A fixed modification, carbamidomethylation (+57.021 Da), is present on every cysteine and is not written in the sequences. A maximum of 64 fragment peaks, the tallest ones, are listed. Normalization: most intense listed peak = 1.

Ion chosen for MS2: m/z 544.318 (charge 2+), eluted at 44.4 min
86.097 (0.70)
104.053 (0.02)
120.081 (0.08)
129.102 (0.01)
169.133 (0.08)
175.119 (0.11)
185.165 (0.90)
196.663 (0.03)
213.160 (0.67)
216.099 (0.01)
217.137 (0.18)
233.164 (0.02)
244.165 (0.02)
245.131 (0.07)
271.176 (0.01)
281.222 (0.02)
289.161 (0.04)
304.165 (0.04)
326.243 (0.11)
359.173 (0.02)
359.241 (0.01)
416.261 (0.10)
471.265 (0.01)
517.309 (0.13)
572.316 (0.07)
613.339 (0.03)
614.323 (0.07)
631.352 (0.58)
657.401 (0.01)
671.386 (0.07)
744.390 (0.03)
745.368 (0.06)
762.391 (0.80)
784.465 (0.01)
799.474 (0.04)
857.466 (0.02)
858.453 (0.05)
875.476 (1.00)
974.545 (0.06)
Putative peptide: LVIMNTGAIR
ID confidence: 0.99
Molecular formula: C47H86N14O13S
Theoretical neutral mass: 1086.6219 Da
Matched intensity: 91%
Bonds covered: 8 of 9
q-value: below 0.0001
Protein: Calcineurin-like phosphoesterase domain-containing protein (SMACR_01344, A0A8S8ZXE6)
Position in protein: 413-422
Measured neutral mass: 1086.621 Da
Fragment ions:
86.097 (0.70) "Imm-L/I"
104.053 (0.02) "Imm-M"
120.081 (0.08) "?"
129.102 (0.01) "?"
169.133 (0.08) "?"
175.119 (0.11) "y1"
185.165 (0.90) "a2"
196.663 (0.03) "?"
213.160 (0.67) "b2"
216.099 (0.01) "int(NT)"
217.137 (0.18) "int(IM-28)"
233.164 (0.02) "?"
244.165 (0.02) "?"
245.131 (0.07) "int(IM)"
271.176 (0.01) "y2-17"
281.222 (0.02) "?"
289.161 (0.04) "?"
304.165 (0.04) "?"
326.243 (0.11) "b3"
359.173 (0.02) "int(IMN)"
359.241 (0.01) "y3"
416.261 (0.10) "y4"
471.265 (0.01) "?"
517.309 (0.13) "y5"
572.316 (0.07) "?"
613.339 (0.03) "y6-18"
614.323 (0.07) "y6-17"
631.352 (0.58) "y6"
657.401 (0.01) "?"
671.386 (0.07) "?"
744.390 (0.03) "?"
745.368 (0.06) "y7-17"
762.391 (0.80) "y7"
784.465 (0.01) "?"
799.474 (0.04) "?"
857.466 (0.02) "y8-18"
858.453 (0.05) "y8-17"
875.476 (1.00) "y8"
974.545 (0.06) "y9"

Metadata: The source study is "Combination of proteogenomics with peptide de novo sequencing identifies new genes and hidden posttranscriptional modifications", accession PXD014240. The sample was sourced from Sordaria macrospora. Proteolytic enzyme: trypsin.